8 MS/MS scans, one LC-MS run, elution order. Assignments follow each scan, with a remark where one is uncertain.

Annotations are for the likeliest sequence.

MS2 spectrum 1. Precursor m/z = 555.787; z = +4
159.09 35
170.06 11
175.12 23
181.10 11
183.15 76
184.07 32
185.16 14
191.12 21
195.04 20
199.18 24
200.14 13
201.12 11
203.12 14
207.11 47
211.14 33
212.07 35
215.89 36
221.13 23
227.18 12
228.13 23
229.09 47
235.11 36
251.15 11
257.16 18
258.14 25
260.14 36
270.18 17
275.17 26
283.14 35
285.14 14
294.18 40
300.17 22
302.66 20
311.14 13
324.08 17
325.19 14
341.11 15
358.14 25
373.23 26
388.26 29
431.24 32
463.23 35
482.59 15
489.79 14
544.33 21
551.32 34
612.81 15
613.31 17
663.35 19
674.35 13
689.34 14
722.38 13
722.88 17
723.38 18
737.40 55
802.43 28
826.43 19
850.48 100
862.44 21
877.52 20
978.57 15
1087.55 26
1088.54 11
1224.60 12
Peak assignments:
b2	229.09
y2	294.18
b2-NH3	212.07
y3	431.24
y10	1087.55
b3	358.14
y15^2	826.43
y11^2+i	613.31
b3-NH3	341.11
y11^2	612.81
Proposed sequence: NNEPINLTVHGQDGSVIHFK picked at isotope +1
Reliability: 0.90
Backbone bonds with an ion: 7 of 19
From protein: Small ubiquitin-related modifier (EmuJ_001169800, A0A068Y030)

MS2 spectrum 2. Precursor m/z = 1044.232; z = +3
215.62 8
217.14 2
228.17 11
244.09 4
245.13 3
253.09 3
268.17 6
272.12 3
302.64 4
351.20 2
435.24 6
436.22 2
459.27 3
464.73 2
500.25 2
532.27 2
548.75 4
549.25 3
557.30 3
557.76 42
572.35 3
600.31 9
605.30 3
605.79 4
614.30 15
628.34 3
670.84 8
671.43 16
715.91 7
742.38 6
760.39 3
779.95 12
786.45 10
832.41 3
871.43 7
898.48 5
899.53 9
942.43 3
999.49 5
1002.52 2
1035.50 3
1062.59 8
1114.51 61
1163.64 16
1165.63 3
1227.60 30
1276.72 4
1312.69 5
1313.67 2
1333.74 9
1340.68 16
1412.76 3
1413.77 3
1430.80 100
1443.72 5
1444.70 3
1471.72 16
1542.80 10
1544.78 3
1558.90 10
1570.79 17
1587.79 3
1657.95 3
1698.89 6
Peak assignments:
y13	1430.80
b11	1114.51
b11^2	557.76
b12	1227.60
b15	1570.79
y6	671.43
b13	1340.68
b14	1471.72
y10	1163.64
b12^2	614.30
y14^2	779.95
int VK	228.17
y14	1558.90
a15	1542.80
y7	786.45
y8	899.53
y12	1333.74
y9	1062.59
b13^2	670.84
b8	871.43
y13^2	715.91
b16	1698.89
b3-H2O	268.17
b7	742.38
b17^2	898.48
a14	1443.72
b10	999.49
a13	1312.69
b12-NH3^2	605.79
y11	1276.72
b11-H2O^2	548.75
int NE	244.09
y15	1657.95
int IM	245.13
y5	572.35
b12-H2O^2	605.30
b5	557.30
b11-NH3^2	549.25
y13-NH3	1413.77
y4	459.27
b6	628.34
b9^2	464.73
int IM-CO	217.14
b10^2	500.25
b8^2	436.22
int PGITY	532.27
Proposed sequence: TAIRDANEGADIIMVKPGITYLDVIANVR picked at isotope +2
Reliability: 0.99
Backbone bonds with an ion: 21 of 28
From protein: Delta-aminolevulinic acid dehydratase (EmuJ_000471300, A0A068XYG4)

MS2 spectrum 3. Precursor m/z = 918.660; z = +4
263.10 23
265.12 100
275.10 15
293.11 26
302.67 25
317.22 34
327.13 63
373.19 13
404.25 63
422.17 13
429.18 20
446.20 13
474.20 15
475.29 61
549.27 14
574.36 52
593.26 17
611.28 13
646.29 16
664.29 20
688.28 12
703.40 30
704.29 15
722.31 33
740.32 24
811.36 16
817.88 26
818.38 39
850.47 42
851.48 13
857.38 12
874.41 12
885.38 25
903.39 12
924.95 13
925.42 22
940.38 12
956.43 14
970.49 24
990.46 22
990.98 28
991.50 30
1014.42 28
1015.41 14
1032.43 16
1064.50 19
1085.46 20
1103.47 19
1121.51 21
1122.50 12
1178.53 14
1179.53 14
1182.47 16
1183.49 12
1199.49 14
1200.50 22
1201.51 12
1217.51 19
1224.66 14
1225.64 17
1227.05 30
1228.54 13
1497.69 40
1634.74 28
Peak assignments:
a2	265.12
y4	404.25
int PND	327.13
y5	475.29
y6	574.36
y8	850.47
y3	317.22
b6-H2O	722.31
y7	703.40
b8-H2O	1014.42
b2	293.11
b7-H2O	885.38
b6	740.32
int FD	263.10
b9-H2O	1085.46
b9	1103.47
b10	1217.51
b8	1032.43
b2-H2O	275.10
int PNDF	474.20
b8-NH3	1015.41
b3-H2O	422.17
b7	903.39
Proposed sequence: EYFDKGYEANPNDFMTLHCLGSWCFEVASLGK
Reliability: 0.90
Backbone bonds with an ion: 12 of 31
From protein: Regulator of microtubule dynamics protein 1 (EmuJ_000907600, A0A068Y9G2)

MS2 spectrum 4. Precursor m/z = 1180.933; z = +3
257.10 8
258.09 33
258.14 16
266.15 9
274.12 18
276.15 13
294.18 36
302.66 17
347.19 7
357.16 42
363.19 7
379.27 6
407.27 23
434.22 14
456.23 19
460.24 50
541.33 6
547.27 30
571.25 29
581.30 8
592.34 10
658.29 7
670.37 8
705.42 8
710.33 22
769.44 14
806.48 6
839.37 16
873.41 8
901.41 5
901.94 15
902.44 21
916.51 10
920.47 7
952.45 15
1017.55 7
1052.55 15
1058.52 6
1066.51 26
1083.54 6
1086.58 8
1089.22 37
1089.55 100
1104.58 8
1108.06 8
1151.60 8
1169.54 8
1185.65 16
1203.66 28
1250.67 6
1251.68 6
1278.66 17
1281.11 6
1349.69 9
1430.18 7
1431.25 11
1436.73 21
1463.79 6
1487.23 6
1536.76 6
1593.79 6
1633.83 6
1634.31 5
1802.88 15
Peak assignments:
y30^3	1089.55
y16^2+i	902.44
b2	274.12
y2-H2O	258.14
y16^2	901.94
y16	1802.88
y4	434.22
y2	276.15
y20^2	1108.06
y5	581.30
y10	1169.54
y3	347.19
y28^2	1536.76
y19^2	1058.52
y27^2	1487.23
y30^2	1633.83
Proposed sequence: LC(+57.02)PPVLGQLTMDVVVN(+0.98)PPRPGEPSFEQFSAEK picked at isotope +1
Reliability: 0.50
Runners-up: LC(+57.02)PPVLGQLTMDVVVNPPRPGEPSFEQFSAEK picked at isotope +2, probability 0.25; LC(+57.02)PPVLGQLTMDVVVNPPRPGEPSFEQ(+0.98)FSAEK picked at isotope +1, probability 0.15; other, probability 0.10
Deamidation and a 13C precursor both add about 1 Da.
From protein: alanine transaminase (EmuJ_000475400, A0A068Y5S3)
Probably mixed in: LGIKEEVFTSVPC(+57.02)VVDSSGVSAVINLEYSPSEK, charge 3, m/z 1180.60; its peaks: y3 363.19, y4 460.24, b5 541.33, y5 547.27, b6 670.37, y6 710.33, b7 769.44, y7 839.37, y9 1066.51, b11 1203.66, y11 1278.66, y12 1349.69, y13 1436.73

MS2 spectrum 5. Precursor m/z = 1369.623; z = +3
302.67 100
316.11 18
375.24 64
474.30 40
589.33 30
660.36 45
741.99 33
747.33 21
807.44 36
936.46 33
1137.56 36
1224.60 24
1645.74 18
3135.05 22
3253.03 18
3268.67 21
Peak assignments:
y3	375.24
y6	660.36
y4	474.30
y10	1137.56
y7	807.44
y8	936.46
y5	589.33
y11	1224.60
b7	747.33
Proposed sequence: FAEDANVGSATIESGIEDNLM(+15.99)GLDC(+57.02)GPTSSNEFADVISR picked at isotope +2
Reliability: 0.55
Runners-up: other, probability 0.45

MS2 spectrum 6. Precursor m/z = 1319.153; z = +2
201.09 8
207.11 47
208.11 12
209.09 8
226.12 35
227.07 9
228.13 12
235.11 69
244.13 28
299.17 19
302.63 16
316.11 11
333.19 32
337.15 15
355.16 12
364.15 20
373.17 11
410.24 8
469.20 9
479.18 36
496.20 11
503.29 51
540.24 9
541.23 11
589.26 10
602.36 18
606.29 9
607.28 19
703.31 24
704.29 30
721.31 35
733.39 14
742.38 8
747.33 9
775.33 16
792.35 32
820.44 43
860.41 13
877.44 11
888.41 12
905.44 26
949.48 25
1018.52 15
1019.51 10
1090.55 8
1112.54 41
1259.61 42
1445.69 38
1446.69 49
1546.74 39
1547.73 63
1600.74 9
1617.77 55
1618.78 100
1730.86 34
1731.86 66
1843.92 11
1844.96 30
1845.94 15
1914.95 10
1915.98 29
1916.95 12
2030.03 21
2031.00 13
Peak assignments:
y14+i	1618.78
b2	235.11
y15+i	1731.86
y13+i	1547.73
y14	1617.77
y5	503.29
y12+i	1446.69
a2	207.11
y8	820.44
y11	1259.61
y10	1112.54
y13	1546.74
y12	1445.69
b4	479.18
b6	721.31
y15	1730.86
b7	792.35
y3	333.19
b6-NH3	704.29
int DK	244.13
b8	905.44
y9	949.48
b6-H2O	703.31
b3	364.15
int NAL	299.17
b5	607.28
y6	602.36
b7-NH3	775.33
b9	1018.52
y7	733.39
int EDK-H2O	355.16
b8-NH3	888.41
int GIG	228.13
a8	877.44
int EDK	373.17
int AED	316.11
b5-H2O	589.26
y14-NH3	1600.74
int AE	201.09
Proposed sequence: YAEDKNALLATWFYESMVGIGTR picked at isotope +2
Reliability: 0.99
Backbone bonds with an ion: 18 of 22
From protein: Annexin (EmuJ_000330300, A0A068XXM5)

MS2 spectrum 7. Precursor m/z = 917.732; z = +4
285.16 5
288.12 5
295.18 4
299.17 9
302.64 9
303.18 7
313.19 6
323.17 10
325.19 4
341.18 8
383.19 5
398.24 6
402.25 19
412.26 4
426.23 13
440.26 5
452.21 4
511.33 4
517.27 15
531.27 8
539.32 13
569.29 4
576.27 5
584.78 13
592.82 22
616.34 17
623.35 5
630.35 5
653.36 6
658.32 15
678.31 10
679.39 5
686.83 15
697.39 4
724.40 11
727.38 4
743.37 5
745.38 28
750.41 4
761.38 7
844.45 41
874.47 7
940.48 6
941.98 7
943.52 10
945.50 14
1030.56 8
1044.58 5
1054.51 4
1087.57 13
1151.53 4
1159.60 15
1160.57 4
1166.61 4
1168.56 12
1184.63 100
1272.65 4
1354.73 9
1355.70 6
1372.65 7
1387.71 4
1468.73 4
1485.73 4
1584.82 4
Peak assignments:
y12	1184.63
y8	844.45
y7	745.38
y12^2	592.82
y4	402.25
y6	616.34
y5	517.27
b5	539.32
b4	426.23
y11	1087.57
b11	1168.56
b7	724.40
y9	943.52
y14	1354.73
a3	299.17
int PGSV	341.18
y10	1030.56
y3	303.18
b13	1372.65
b6	653.36
y27-NH3^2	1355.70
b9	940.48
a4	398.24
int VGQ	285.16
int PQVINA	623.35
int ATD	288.12
y12-H2O	1166.61
int GQLL	412.26
int PQV	325.19
b10	1054.51
b15	1584.82
y7-H2O	727.38
b14	1485.73
b11-NH3	1151.53
Proposed sequence: TPQVINATDNNFGLVGQLLSTEGLPGSVVEVDVAGR picked at isotope +1
Reliability: 0.98
Backbone bonds with an ion: 21 of 35
From protein: Ester hydrolase C11orf54 (EmuJ_000699900, A0A068Y3Y1)

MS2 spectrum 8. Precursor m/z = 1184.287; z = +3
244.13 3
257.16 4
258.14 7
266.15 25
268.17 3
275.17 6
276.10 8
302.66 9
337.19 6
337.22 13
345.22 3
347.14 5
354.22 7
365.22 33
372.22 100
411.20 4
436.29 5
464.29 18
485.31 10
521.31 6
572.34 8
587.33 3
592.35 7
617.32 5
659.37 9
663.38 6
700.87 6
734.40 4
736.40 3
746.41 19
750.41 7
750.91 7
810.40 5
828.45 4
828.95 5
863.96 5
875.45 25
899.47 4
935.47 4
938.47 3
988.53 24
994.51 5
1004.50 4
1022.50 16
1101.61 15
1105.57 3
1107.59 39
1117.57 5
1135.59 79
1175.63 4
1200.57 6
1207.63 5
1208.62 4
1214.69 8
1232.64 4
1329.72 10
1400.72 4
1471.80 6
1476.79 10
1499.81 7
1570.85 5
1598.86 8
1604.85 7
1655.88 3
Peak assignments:
y3	372.22
b10	1135.59
a10	1107.59
int PPAV	365.22
int PPA	266.15
y8	875.45
y9	988.53
y7	746.41
int PPAVV	464.29
b9	1022.50
y10	1101.61
y4	485.31
y12	1329.72
y13	1476.79
y6	659.37
y11	1214.69
y5	572.34
b15	1598.86
int AM(+15.99)G	276.10
b14	1499.81
y15	1604.85
b14^2+i	750.91
b14^2	750.41
y3-H2O	354.22
y2-NH3	258.14
y2	275.17
int PPAVVG	521.31
a14	1471.80
b13^2	700.87
b17^2	863.96
b16^2+i	828.95
int GAAM(+15.99)	347.14
y24^2	1207.63
b10-H2O	1117.57
a9	994.51
b6	734.40
b16^2	828.45
b13	1400.72
y2-H2O	257.16
b9-H2O	1004.50
b8	935.47
b18^2	899.47
y24-CH4SO^2	1175.63
b11	1232.64
b16	1655.88
b5	587.33
int PAV	268.17
y18-H2O^2	938.47
Proposed sequence: GRPYLFSNSLPPAVVGAAM(+15.99)GAFDLLIESSSLPQK picked at isotope +2
Reliability: 0.99
Backbone bonds with an ion: 25 of 33
From protein: 2 amino 3 ketobutyrate coenzyme A ligase (EmuJ_000107200, A0A087VY86)

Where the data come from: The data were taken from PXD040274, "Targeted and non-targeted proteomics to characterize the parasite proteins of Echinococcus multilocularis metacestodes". The sample comes from Echinococcus multilocularis. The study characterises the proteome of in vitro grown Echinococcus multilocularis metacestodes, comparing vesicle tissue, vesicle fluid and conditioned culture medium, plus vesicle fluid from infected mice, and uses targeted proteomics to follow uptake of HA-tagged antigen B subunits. Experimental condition: material: metacestode vesicle tissue; method: nanoLC C18, Q Exactive, data-dependent label-free. Peptides were generated by digestion with trypsin. Fragmentation | HCD.